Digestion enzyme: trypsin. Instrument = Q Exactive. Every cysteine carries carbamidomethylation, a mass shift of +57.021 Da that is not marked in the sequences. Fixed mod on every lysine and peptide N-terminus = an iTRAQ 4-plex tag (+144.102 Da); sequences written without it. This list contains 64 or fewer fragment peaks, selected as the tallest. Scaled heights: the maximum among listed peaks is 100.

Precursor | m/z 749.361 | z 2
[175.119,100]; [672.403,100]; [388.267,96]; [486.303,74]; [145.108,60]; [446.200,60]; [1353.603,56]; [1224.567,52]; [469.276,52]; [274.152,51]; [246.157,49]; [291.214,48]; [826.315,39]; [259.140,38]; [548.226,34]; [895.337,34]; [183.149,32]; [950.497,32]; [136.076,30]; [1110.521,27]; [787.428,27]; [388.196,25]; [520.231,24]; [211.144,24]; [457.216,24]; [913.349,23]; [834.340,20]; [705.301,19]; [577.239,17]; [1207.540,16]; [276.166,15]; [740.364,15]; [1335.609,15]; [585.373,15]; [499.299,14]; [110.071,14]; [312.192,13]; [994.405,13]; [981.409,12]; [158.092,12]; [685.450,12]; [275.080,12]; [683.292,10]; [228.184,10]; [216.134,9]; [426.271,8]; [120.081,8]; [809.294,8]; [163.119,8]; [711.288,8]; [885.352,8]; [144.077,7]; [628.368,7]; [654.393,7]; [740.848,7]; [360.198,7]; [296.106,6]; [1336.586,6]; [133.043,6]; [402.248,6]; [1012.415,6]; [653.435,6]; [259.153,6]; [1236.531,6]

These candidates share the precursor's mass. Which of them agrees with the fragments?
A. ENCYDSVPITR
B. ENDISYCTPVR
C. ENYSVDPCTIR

A; ENCYDSVPITR.

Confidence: almost certain
Annotated peaks:
immonium C(cam)	133.043
immonium Y	136.076
whole tag	145.108
y1-NH3	158.092
y1	175.119
int. PI-CO	183.149
int. PI	211.144
a1	246.157
y2-NH3	259.140
b1	274.152
int. NC	275.080
y2	276.166
int. PIT	312.192
a2	360.198
b2	388.196
y4-NH3	469.276
y4	486.303
a3	520.231
b3	548.226
y5	585.373
y6-H2O	654.393
y6	672.403
a4	683.292
b4	711.288
parent-NH3^2	740.848
y7	787.428
b5-NH3	809.294
b5	826.315
a6	885.352
b6-H2O	895.337
b6	913.349
y8	950.497
b7-H2O	994.405
b7	1012.415
y9	1110.521
y10-NH3	1207.540
y10	1224.567